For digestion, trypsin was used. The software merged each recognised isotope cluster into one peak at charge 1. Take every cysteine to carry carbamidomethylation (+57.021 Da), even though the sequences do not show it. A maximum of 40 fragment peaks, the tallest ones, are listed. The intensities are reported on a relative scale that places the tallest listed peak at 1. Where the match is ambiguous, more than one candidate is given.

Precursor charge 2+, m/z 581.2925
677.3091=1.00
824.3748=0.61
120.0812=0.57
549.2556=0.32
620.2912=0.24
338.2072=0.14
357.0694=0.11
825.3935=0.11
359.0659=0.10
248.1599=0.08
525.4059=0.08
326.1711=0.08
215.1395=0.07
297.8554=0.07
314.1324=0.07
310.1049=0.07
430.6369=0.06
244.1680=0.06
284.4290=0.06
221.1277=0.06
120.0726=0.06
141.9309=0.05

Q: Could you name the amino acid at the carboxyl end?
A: It is lysine (K).

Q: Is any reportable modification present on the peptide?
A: Yes, report cyclisation to pyroglutamate on the N-terminus.

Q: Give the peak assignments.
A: 248.1599: y2 +TK, 549.2556: y5 +ADD, 620.2912: y6 +A, 677.3091: y7 +G, 824.3748: y8 +F, 338.2072: b3 +(pyro)-QLI, 120.0812: immonium F

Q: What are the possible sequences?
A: (pyro)-QLIFGAADDTK
Match confidence: 99%
Also possible: none found

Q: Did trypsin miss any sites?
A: None were missed.

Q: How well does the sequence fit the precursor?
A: Theoretical m/z = 581.2930, thus error = -0.8 ppm.